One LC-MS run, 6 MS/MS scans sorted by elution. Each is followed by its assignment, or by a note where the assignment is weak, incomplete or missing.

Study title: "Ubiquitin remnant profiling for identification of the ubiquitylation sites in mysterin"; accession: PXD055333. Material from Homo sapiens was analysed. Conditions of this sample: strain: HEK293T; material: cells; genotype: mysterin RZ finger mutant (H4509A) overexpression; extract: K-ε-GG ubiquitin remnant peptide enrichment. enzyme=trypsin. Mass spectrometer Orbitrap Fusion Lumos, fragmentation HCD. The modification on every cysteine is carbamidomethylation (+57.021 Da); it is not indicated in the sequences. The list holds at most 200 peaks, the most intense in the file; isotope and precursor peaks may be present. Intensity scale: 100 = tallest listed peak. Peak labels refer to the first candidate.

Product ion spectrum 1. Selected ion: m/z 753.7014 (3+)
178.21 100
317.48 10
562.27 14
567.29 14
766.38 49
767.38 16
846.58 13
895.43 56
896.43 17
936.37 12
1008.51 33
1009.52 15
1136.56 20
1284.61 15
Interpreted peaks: y4 (567.29), y6 +AQ (766.38), y7 +E (895.43), y8 +L (1008.51), y9 +Q (1136.56), b8++ (562.27), y6 isotope (767.38), y7 isotope (896.43), y8 isotope (1009.52)
Peptide call: WENHNK(+114.04)SLQLEAQTYQR - 90%

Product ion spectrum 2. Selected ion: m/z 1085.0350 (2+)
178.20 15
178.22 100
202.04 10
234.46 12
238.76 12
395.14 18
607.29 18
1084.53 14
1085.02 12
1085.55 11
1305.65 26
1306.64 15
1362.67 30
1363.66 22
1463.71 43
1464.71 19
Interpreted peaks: y11 (1305.65), y12 +G (1362.67), y13 +T (1463.71), b3 +AYC (395.14), b5 +VL (607.29), y11 isotope (1306.64), y12 isotope (1363.66), y13 isotope (1464.71)
Peptide call: AYCVLVTGPNMGGK(+114.04)STLMR - 90%

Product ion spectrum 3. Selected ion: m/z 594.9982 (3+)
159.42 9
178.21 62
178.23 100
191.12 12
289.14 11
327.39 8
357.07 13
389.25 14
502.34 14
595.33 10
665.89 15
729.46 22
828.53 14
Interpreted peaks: y2 +K(+114.04)K (389.25), y3 +I (502.34), y5 +VQ (729.46), y6 +V (828.53), y10++ (665.89), a2 (191.12)
Peptide call: FASFPEYLVVQIK(+114.04)K - 85%

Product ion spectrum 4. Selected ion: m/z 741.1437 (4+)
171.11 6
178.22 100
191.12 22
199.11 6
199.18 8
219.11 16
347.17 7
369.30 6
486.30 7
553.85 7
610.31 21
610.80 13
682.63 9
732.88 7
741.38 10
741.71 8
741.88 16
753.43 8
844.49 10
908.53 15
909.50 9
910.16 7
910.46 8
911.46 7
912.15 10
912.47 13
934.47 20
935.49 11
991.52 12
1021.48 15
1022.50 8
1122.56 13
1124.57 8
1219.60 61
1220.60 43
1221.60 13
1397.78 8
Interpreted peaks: y9 (934.47), y10 +S (1021.48), y11 +T (1122.56), y12 +P (1219.60), y12++ (610.31), b2 +FA (219.11), b3 +Q (347.17), b8 (991.52), a2 (191.12), int(IG) (171.11), int(PT) (199.11), y12 isotope (1220.60), y12 2nd isotope (1221.60)
Peptide call: FAQDFLIRPIGEK(+114.04)LPTSGGCSALELK - 90%

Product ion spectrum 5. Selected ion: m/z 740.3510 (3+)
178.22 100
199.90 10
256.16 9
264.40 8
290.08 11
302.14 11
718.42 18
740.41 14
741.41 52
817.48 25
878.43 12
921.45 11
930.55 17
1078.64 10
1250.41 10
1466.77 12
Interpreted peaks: y5 (718.42), y6 +V (817.48), y7 +L (930.55), b3 +SDV (302.14)
Peptide call: SDVYCEVCEFLVK(+114.04)EVTK - 85%

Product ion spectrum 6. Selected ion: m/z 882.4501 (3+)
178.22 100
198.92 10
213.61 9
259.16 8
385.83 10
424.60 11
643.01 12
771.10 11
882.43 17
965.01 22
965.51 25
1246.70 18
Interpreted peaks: y10 (1246.70), y16++ (965.01), y16++ isotope (965.51)
Peptide call: ECSLQVPEDELVSTLK(+114.04)QLVSEK - 35%; else ECSLQVPEDELVSTLKQLVSEK(+114.04) - 25%
The fragments leave the site open.